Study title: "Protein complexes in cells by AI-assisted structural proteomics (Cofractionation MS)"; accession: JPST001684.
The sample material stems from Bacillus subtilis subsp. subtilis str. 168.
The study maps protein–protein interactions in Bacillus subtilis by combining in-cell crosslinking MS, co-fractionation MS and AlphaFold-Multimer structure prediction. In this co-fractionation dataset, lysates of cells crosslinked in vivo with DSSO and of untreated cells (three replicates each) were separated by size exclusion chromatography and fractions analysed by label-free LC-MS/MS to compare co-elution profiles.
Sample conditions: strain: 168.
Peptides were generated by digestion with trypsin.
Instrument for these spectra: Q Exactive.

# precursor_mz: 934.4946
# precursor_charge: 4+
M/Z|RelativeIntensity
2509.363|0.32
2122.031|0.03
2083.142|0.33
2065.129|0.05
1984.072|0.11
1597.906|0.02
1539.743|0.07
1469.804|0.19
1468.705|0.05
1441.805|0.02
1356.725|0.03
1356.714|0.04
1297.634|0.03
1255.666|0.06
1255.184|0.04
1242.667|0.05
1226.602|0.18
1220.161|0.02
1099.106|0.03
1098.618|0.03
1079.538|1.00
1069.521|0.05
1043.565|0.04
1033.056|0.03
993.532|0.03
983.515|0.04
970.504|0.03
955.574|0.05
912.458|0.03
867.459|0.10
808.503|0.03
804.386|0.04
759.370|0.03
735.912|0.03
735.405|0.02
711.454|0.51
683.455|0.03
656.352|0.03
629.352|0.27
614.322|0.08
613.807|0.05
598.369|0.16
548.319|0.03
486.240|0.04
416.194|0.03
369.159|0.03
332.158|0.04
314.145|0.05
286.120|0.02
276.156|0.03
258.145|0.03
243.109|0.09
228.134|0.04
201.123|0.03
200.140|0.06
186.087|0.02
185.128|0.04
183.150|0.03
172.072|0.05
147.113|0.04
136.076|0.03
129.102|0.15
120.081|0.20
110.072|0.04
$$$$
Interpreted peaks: 147.113 y1; 276.156 y2; 629.352 y5; 867.459 y7; 1079.538 y9; 1226.602 y10; 613.807 y10++; 1297.634 y11; 1468.705 y13; 1539.743 y14; 1069.521 y20++; 598.369 b5; 711.454 b6; 808.503 b7; 955.574 b8; 1356.725 b12; 1469.804 b13; 735.405 b13++; 1597.906 b14; 1984.072 b18; 2083.142 b19; 1098.618 b20++; 2509.363 b24; 1255.184 b24++; 129.102 y1-H2O; 258.145 y2-H2O; 548.319 b10-H2O++; 2065.129 b19-H2O; 1033.056 b19-H2O++; 683.455 a6; 172.072 GN internal; 185.128 IA internal; 186.087 NA internal; 200.140 NI-CO internal; 201.123 TV internal; 228.134 NI internal; 243.109 AGN internal; 286.120 PGM internal; 314.145 AGNA internal; 486.240 PGMTV internal; 110.072 immonium H; 120.081 immonium F; 735.912 b13++ iso1
Proposed peptide: RNITILPFSAENIKPGMTVIAGNAFPDTHPE[Methyl]IEK [0.85]
Formula: C168H268N44O50S; Intensity explained: 86%; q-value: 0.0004; Protein match: UDP-N-acetylmuramate--L-alanine ligase (murC, P40778); Species: Bacillus subtilis; Order taken from the database: R1-I5, S9-N12, P15-T18, G22-N23, P26-D27, T28-H29, P30-I32